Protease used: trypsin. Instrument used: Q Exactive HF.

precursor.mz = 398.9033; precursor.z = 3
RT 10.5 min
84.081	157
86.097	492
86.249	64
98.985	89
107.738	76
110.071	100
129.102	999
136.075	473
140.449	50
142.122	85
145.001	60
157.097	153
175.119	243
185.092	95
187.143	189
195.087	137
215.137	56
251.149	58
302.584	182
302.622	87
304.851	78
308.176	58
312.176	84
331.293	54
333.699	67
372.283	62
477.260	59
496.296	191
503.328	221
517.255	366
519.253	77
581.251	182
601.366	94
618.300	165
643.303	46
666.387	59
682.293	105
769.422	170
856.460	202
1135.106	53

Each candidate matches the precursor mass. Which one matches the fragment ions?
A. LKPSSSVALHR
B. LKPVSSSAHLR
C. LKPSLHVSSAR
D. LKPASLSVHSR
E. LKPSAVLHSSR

The peptide is LKPSSSVALHR (A). For the b and y ions, the match counts are 6 for A, 4 for B, 4 for C, 3 for D and 4 for E.

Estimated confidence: 0.99
Fragment ions: 175.119 y1 +R; 312.176 y2 +H; 496.296 y4 +AL; 769.422 y7 +SSV; 856.460 y8 +S; 477.260 y9(2+) +P; 84.081 imm K-17; 86.097 imm L/I; 110.071 imm H